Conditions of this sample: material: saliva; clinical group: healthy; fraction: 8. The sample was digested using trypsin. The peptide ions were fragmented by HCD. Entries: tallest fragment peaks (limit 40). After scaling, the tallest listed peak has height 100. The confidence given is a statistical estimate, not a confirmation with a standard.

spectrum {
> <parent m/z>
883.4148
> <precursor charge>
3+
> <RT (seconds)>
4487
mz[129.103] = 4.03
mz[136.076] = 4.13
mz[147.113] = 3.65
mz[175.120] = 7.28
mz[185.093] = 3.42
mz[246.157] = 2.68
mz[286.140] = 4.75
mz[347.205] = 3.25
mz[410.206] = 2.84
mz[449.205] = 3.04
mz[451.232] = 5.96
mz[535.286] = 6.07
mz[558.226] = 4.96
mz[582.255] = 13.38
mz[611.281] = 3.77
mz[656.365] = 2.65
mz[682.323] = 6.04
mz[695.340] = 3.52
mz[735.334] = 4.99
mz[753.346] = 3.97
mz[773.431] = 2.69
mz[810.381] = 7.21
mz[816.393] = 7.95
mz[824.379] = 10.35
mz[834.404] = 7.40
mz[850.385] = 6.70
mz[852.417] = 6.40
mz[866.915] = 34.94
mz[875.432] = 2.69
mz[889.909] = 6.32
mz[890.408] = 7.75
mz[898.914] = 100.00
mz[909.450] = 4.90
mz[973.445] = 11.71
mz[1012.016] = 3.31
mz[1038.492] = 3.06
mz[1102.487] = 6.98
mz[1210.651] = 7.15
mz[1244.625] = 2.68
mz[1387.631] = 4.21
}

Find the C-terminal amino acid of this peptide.
Arginine [R].

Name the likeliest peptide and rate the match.
TTTYTQGVPPSQGDLEYQM[Oxidation]STTAR
Confidence: 0.99

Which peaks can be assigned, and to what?
ion	m/z
y1	175.120
y2	246.157
y3	347.205
y5	535.286
y6	682.323
y7	810.381
y8	973.445
y9	1102.487
y12	1387.631
y15 2+	850.385
y16 2+	898.914
b7	753.346
b8	852.417
y8-CH4SO	909.450
y9-CH4SO	1038.492
y16-CH4SO 2+	866.915
y16-H2O 2+	889.909
y16-NH3 2+	890.408
b2-H2O	185.093
b3-H2O	286.140
b4-H2O	449.205
b7-H2O	735.334
b8-H2O	834.404
int(PPSQ)	410.206
int(PPSQGD)	582.255
Y immonium	136.076

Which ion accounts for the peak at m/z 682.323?
The signal at m/z 682.323 is annotated y6: the last 6 residues (MSTTAR), charge 1+.

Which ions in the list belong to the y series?
y1, y2, y3, y5, y6, y7, y8, y9, y12, y15 and y16.

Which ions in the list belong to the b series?
b7 and b8.

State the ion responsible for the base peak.
The m/z 898.914 peak is y16 2+, meaning the last 16 residues (PPSQGDLEYQMSTTAR), charge 2+.